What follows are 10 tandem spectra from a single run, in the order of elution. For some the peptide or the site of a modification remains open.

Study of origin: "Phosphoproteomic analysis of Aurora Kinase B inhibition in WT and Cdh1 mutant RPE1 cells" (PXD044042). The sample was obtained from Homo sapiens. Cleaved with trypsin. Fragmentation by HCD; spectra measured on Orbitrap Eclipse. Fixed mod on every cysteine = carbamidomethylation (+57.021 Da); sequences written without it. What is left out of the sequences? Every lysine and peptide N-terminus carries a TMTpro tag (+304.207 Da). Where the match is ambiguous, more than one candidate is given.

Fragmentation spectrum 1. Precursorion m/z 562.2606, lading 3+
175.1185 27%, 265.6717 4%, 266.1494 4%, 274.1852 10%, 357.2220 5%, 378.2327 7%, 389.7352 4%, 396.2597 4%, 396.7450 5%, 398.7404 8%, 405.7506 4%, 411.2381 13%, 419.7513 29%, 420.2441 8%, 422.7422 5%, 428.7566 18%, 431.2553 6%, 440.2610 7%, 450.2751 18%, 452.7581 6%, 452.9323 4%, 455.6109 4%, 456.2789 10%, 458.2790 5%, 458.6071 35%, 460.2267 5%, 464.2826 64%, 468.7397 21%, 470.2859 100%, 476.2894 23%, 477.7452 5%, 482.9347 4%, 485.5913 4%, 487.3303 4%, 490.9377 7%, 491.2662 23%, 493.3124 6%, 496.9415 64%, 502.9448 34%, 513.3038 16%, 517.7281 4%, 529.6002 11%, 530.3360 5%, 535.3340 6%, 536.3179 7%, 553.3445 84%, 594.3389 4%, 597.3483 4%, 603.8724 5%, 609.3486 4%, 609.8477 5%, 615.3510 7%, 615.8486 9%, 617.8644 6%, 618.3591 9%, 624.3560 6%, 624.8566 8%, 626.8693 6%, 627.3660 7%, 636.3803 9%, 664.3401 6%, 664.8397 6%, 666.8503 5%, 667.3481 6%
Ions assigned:
ion	m/z
y1	175.1185
y5	553.3445
y5-NH3	536.3179
y6-H3PO4	636.3803
y7-H3PO4(2+)	396.7450
b2-H3PO4	530.3360
b2-H3PO4(2+)	265.6717
b5-H3PO4(2+)	517.7281
p-H3PO4(3+)	529.6002
Candidate: S(+79.97)RS(+79.97)RT(+79.97)PPAIR
Certainty: almost certain
Next best: none close
Formula: C55[13C]7H113N20[15N]2O26P3
Calculated mass: 1683.7585 Da
Cleavages seen: 2 of 9

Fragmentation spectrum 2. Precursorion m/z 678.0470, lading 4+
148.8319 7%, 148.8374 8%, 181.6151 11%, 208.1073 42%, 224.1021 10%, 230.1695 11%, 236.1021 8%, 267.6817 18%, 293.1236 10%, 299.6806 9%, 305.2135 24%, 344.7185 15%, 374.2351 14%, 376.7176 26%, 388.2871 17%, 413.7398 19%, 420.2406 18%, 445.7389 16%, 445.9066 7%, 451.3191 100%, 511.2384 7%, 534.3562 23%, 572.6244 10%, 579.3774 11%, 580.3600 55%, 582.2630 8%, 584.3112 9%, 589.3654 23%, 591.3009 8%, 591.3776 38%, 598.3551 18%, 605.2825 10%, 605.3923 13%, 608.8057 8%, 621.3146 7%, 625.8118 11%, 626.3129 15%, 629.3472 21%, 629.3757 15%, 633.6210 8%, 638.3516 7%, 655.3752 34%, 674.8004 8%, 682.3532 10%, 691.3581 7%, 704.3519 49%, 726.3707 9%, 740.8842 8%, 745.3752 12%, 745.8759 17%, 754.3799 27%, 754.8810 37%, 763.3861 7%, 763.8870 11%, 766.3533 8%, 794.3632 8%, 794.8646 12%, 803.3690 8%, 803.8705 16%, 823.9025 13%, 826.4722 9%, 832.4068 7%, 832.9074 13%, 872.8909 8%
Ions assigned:
ion	m/z
y1	451.3191
y2	598.3551
y2(2+)	299.6806
y3	655.3752
y4(2+)	376.7176
b1	420.2406
b4	621.3146
y2-CH4SO	534.3562
y2-CH4SO(2+)	267.6817
y3-CH4SO	591.3776
y3-NH3	638.3516
y4-CH4SO(2+)	344.7185
b5-H3PO4	704.3519
b9-H3PO4(2+)	591.3009
b10-H3PO4(2+)	674.8004
b13-H3PO4(2+)	803.3690
intact tag	305.2135
Candidate: DGSGT(+79.97)PSRHS(+79.97)LSGSS(+79.97)PGM(+15.99)K
Certainty: less likely
Next best: DGSGT(+79.97)PSRHSLS(+79.97)GSS(+79.97)PGM(+15.99)K [less likely]; DGSGT(+79.97)PSRHSLSGS(+79.97)S(+79.97)PGM(+15.99)K [less likely]; DGSGT(+79.97)PSRHS(+79.97)LSGS(+79.97)SPGM(+15.99)K [less likely]
The peaks do not settle the modification site.

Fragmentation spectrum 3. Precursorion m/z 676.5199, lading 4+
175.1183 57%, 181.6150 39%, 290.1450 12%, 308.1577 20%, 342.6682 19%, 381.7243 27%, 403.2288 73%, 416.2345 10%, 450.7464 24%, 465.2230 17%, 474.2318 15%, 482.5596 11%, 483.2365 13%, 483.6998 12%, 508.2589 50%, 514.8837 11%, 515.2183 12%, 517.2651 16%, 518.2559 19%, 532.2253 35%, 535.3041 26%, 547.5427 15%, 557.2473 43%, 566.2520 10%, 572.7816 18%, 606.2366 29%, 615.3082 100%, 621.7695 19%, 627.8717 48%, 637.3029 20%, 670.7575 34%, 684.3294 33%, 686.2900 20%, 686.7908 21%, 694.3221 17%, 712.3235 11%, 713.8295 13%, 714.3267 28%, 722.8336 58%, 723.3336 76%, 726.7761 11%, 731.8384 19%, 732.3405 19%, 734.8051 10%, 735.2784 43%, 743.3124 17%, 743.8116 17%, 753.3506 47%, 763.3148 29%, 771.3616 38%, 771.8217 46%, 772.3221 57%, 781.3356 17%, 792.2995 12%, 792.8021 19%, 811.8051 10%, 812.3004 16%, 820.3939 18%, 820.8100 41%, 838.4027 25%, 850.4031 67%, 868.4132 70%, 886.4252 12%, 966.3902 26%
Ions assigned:
ion	m/z
y1	175.1183
y2	290.1450
y3	403.2288
y4	518.2559
y5	615.3082
y5(2+)	308.1577
y8	966.3902
y8(2+)	483.6998
y9(2+)	532.2253
b2	535.3041
b4(2+)	381.7243
b5(2+)	465.2230
b7(2+)	606.2366
b8(2+)	670.7575
b9(2+)	735.2784
b10(2+)	792.2995
b11(2+)	820.8100
y6-H3PO4	684.3294
y6-H3PO4(2+)	342.6682
y7-H3PO4	771.3616
y8-H3PO4	868.4132
y9-H3PO4(2+)	483.2365
b5-H3PO4(2+)	416.2345
b7-H3PO4(2+)	557.2473
b8-H3PO4(2+)	621.7695
b9-H3PO4(2+)	686.2900
b10-H3PO4(2+)	743.3124
b11-H3PO4(2+)	771.8217
b11-H2O(2+)	811.8051
b11-NH3(2+)	812.3004
b9-H3PO4(2+) isotope	686.7908
b10-H3PO4(2+) isotope	743.8116
b11-H3PO4(2+) isotope	772.3221
b10(2+) isotope	792.8021
Candidate: TEARS(+79.97)S(+79.97)DEENGPPSS(+79.97)PDLDR
Certainty: highly likely
Next best: none close
Formula: C93[13C]7H163N28[15N]2O51P3
Calculated mass: 2702.0472 Da
Cleavages seen: 14 of 19

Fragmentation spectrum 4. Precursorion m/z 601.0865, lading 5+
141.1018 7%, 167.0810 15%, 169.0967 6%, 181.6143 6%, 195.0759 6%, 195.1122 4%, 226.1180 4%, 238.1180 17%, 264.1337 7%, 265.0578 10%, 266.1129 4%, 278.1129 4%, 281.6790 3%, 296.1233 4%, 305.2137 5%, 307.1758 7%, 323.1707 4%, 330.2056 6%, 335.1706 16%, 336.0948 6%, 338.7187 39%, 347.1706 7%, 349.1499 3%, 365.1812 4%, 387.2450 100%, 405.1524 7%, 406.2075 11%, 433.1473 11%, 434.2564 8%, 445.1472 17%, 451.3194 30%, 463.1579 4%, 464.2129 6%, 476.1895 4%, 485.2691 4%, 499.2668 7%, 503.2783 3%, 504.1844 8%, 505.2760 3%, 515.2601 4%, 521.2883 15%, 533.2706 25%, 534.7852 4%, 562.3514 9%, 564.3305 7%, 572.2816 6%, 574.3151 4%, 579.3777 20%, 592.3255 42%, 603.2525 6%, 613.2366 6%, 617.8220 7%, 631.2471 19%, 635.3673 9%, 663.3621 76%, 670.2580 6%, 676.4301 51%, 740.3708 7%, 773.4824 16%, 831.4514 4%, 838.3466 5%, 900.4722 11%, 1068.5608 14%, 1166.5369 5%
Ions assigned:
ion	m/z
y1	451.3194
y2	579.3777
y3	676.4301
y3(2+)	338.7187
y4	773.4824
y4(2+)	387.2450
b1	434.2564
b2	521.2883
b3	592.3255
b4	663.3621
b6	831.4514
b9	1166.5369
y2-NH3	562.3514
y2-NH3(2+)	281.6790
y3-NH3(2+)	330.2056
b2-H2O	503.2783
b3-H2O	574.3151
b7-H3PO4	900.4722
b9-H3PO4	1068.5608
a3	564.3305
a4	635.3673
int. AP-CO	141.1018
int. AP	169.0967
int. PP	195.1122
int. PQ	226.1180
int. S(+79.97)P	265.0578
int. PPQ	323.1707
int. PAS(+79.97)	336.0948
int. PAS(+79.97)P	433.1473
int. PAS(+79.97)PA	504.1844
intact tag	305.2137
Candidate: ESAAPAS(+79.97)PAPSPAPS(+79.97)PT(+79.97)PAPPQK
Certainty: less likely
Next best: ESAAPAS(+79.97)PAPS(+79.97)PAPS(+79.97)PTPAPPQK [less likely]; ESAAPAS(+79.97)PAPS(+79.97)PAPSPT(+79.97)PAPPQK [less likely]
The peaks do not settle the modification site.

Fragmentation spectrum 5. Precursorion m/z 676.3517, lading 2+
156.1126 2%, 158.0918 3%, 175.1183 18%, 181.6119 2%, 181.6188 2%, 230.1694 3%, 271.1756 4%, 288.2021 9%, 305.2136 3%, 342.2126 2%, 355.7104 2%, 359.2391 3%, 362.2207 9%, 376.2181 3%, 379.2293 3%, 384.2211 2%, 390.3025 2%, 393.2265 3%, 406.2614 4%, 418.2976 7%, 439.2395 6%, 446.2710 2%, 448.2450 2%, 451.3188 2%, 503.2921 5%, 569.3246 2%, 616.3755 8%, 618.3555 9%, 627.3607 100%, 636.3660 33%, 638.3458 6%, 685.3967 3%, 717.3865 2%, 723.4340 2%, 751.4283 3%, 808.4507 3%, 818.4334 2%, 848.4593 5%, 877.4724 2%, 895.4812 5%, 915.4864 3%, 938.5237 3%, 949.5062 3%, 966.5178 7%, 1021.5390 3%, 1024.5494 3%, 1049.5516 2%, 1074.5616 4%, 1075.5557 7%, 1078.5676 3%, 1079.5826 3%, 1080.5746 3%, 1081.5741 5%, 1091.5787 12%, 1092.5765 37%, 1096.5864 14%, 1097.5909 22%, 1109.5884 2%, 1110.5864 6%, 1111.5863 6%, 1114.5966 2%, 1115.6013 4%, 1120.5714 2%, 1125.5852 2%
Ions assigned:
ion	m/z
y1	175.1183
y2	288.2021
y3	359.2391
y4	446.2710
y5	503.2921
y6	616.3755
b1	406.2614
b2	569.3246
y1-NH3	158.0918
y2-NH3	271.1756
y3-NH3	342.2126
y7-H3PO4	685.3967
y8-H3PO4	848.4593
b3-H3PO4	638.3458
b4-H3PO4	751.4283
b5-H3PO4	808.4507
b6-H3PO4	895.4812
b7-H3PO4	966.5178
p-H3PO4(2+)	627.3607
intact tag	305.2136
Candidate: TYS(+79.97)LGSALR
Certainty: almost certain
Next best: none close
Formula: C50[13C]7H96N13[15N]2O20P
Calculated mass: 1350.6869 Da
Cleavages seen: 8 of 8

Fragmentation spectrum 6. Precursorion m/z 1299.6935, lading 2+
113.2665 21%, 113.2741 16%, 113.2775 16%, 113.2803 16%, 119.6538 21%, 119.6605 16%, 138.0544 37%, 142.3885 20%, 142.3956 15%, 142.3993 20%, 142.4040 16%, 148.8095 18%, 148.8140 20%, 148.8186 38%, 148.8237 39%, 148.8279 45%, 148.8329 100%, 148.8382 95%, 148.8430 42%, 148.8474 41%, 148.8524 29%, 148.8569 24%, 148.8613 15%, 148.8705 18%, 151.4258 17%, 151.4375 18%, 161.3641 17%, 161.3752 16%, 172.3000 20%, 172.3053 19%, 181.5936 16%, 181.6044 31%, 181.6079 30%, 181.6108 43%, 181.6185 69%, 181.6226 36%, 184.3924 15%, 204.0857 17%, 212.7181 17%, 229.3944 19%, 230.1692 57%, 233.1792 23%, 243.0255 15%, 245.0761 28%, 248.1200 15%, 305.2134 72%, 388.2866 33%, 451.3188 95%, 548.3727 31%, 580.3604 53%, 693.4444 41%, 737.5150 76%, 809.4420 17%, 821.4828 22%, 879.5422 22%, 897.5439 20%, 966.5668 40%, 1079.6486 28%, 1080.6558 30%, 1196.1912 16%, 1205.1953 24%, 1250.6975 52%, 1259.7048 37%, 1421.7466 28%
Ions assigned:
ion	m/z
y1	451.3188
y2	580.3604
y3	693.4444
y5	879.5422
b1	737.5150
b2	897.5439
b3-H3PO4	966.5668
b4-H3PO4	1079.6486
intact tag	305.2134
b4-H3PO4 isotope	1080.6558
Candidate: KCS(+79.97)LPAEEDSVLEK selected as M+1
Certainty: highly likely
Next best: none close
Formula: C91[13C]21H189N20[15N]6O38PS
Calculated mass: 2596.3641 Da
Cleavages seen: 6 of 13

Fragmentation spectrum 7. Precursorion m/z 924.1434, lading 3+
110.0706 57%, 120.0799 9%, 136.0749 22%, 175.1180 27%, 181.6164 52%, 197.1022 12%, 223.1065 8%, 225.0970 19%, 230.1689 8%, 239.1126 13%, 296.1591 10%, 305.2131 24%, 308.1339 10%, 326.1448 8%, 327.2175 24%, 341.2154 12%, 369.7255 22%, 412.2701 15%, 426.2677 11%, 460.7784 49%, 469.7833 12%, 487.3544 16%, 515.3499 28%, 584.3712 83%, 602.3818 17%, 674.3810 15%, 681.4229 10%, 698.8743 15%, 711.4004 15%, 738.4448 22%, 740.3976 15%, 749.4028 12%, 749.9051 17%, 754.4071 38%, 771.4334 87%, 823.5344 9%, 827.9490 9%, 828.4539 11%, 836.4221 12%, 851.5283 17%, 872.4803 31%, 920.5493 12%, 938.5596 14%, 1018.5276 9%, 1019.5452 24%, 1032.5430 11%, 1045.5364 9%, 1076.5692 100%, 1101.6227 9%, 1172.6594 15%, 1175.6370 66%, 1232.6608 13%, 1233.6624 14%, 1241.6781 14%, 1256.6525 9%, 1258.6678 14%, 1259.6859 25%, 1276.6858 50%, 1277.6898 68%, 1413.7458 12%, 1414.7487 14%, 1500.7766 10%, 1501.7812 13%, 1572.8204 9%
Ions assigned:
ion	m/z
y1	175.1180
y6	674.3810
y7	771.4334
y8	872.4803
y9	1019.5452
y10	1076.5692
y11	1175.6370
y12	1276.6858
y13	1413.7458
y14	1500.7766
b2	515.3499
b5	836.4221
y7-NH3	754.4071
y12-H2O	1258.6678
b3-H3PO4	584.3712
b4-H3PO4	681.4229
b5-H3PO4	738.4448
b6-H3PO4	851.5283
b7-H3PO4	938.5596
b7-H2O	1018.5276
b8-H3PO4	1101.6227
b9-H3PO4	1172.6594
b10-H3PO4	1259.6859
b11-H3PO4(2+)	698.8743
b12-H3PO4(2+)	749.4028
a2	487.3544
int. SH-CO	197.1022
int. SH	225.0970
int. HT	239.1126
int. TPP	296.1591
int. SHT-H2O	308.1339
int. SHT	326.1448
imm H	110.0706
imm F	120.0799
imm Y	136.0749
intact tag	305.2131
b12-H3PO4(2+) isotope	749.9051
y12 isotope	1277.6898
y13 isotope	1414.7487
y14 isotope	1501.7812
Candidate: PIS(+79.97)PGLSYASHTVGFTPPTSLTR
Certainty: almost certain
Next best: none close
Formula: C116[13C]7H194N29[15N]2O39P
Calculated mass: 2769.4063 Da
Cleavages seen: 12 of 22

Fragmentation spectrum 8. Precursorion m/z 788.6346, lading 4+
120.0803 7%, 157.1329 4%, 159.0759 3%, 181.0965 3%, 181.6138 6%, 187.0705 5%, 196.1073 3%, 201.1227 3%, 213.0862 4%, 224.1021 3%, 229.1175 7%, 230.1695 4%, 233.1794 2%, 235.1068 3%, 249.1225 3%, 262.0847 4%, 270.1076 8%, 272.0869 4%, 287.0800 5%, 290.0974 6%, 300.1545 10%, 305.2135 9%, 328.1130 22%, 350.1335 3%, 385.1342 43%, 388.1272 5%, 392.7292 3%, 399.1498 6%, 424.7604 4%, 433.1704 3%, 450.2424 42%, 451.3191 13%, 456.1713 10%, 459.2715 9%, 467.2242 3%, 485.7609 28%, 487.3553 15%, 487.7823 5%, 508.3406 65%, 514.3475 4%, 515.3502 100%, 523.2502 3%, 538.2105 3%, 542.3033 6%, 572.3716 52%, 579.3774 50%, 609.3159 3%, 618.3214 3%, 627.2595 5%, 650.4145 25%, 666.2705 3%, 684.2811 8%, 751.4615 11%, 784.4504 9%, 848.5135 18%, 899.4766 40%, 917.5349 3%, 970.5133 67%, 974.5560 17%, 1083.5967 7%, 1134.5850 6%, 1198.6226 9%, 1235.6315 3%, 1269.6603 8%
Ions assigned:
ion	m/z
y1	451.3191
y2	508.3406
y3	579.3774
y4	650.4145
y5	751.4615
y6	848.5135
y6(2+)	424.7604
b2	515.3502
b3	572.3716
b5	784.4504
b6	899.4766
b7	970.5133
b8	1083.5967
b9	1198.6226
b10	1269.6603
y7-H3PO4	917.5349
y7-H3PO4(2+)	459.2715
y8-H3PO4	974.5560
y8-H3PO4(2+)	487.7823
y9-H3PO4	1134.5850
y10-H3PO4	1235.6315
y10-H3PO4(2+)	618.3214
a2	487.3553
int. DA-CO	159.0759
int. DA	187.0705
int. LS	201.1227
int. PD	213.0862
int. ID	229.1175
int. FT	249.1225
int. TC	262.0847
int. GPD	270.1076
int. SSD-H2O	272.0869
int. SSD	290.0974
int. DAI	300.1545
int. PDD	328.1130
int. SDF	350.1335
int. GPDD	385.1342
int. PDDA	399.1498
int. PDDAID	627.2595
imm F	120.0803
intact tag	305.2135
Candidate: PIGPDDAIDALSSDFTCGS(+79.97)PTAAGK
Certainty: almost certain
Next best: none close
Formula: C120[13C]14H214N29[15N]4O49PS
Calculated mass: 3150.5078 Da
Cleavages seen: 14 of 24

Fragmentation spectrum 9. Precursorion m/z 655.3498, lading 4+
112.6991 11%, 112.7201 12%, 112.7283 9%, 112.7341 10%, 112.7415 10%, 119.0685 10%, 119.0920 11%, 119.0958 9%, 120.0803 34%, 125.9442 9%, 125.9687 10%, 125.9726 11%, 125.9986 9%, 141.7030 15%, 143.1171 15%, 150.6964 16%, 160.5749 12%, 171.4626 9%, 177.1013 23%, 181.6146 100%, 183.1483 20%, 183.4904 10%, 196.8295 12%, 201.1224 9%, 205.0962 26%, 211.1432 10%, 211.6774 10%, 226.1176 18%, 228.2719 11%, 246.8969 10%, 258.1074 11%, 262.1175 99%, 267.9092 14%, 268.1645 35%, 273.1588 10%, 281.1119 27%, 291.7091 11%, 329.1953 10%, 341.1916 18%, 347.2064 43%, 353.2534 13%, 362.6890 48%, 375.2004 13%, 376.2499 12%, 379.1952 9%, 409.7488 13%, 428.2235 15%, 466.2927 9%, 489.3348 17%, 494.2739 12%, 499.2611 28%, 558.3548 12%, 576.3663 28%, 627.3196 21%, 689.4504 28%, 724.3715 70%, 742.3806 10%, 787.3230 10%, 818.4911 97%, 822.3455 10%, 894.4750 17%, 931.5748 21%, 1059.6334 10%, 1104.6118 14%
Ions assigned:
ion	m/z
y7	822.3455
b1	376.2499
b2	489.3348
b3	576.3663
b4	689.4504
b5	818.4911
b6	931.5748
b7	1059.6334
y3-H3PO4	341.1916
y4-H3PO4	428.2235
y5-H3PO4	499.2611
y6-H3PO4	627.3196
y7-H3PO4	724.3715
y7-H3PO4(2+)	362.6890
y9-H3PO4	894.4750
y11-H3PO4	1104.6118
b3-H2O	558.3548
int. PLG	268.1645
Candidate: ALSLELQEVEPLGLPQASPS(+79.97)R
Certainty: more likely than not
Next best: ALSLELQEVEPLGLPQAS(+79.97)PSR [less likely]
The peaks do not settle the modification site.

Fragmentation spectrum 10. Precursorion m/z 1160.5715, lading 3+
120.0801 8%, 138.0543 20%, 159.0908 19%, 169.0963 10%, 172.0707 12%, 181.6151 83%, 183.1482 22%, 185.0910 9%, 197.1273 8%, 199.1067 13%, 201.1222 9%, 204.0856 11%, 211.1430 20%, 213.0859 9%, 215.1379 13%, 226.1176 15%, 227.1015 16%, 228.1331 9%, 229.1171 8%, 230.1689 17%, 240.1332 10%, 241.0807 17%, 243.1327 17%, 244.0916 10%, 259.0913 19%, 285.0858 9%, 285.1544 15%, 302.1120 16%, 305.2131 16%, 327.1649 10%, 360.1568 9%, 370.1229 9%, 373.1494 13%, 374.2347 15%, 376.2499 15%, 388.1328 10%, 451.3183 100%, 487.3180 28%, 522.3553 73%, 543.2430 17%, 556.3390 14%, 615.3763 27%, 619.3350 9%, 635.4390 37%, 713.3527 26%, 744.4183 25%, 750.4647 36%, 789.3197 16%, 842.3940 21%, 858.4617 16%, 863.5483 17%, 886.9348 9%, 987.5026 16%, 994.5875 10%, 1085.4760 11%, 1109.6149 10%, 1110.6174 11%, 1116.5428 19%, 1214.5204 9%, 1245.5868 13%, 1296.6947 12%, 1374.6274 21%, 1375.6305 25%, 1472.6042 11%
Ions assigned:
ion	m/z
y1	451.3183
y2	522.3553
y3	635.4390
y4	750.4647
y5	863.5483
y6	994.5875
y7	1109.6149
b3	713.3527
b4	842.3940
b6	1085.4760
b7	1214.5204
b9	1472.6042
b2-H3PO4	487.3180
b3-H3PO4	615.3763
b4-H3PO4	744.4183
b5-H3PO4	858.4617
b6-H3PO4	987.5026
b7-H3PO4	1116.5428
b8-H3PO4	1245.5868
b9-H3PO4	1374.6274
int. GN	172.0707
int. LD-CO	201.1222
int. EI-CO	215.1379
int. NL	228.1331
int. LD	229.1171
int. EE-H2O	241.0807
int. EI	243.1327
int. EN	244.0916
int. EE	259.0913
int. IGN	285.1544
int. WD	302.1120
int. DML	360.1568
int. EEE-H2O	370.1229
int. AWD	373.1494
int. EEE	388.1328
imm W	159.0908
intact tag	305.2131
y7 isotope	1110.6174
b9-H3PO4 isotope	1375.6305
Candidate: S(+79.97)LQENEEEEIGNLELAWDMLDLAK selected as M+2
Certainty: more likely than not
Next best: S(+79.97)LQENEEEEIGN(+0.98)LELAWDMLDLAK selected as M+1 [less likely]
The extra dalton could be deamidation or an isotope peak.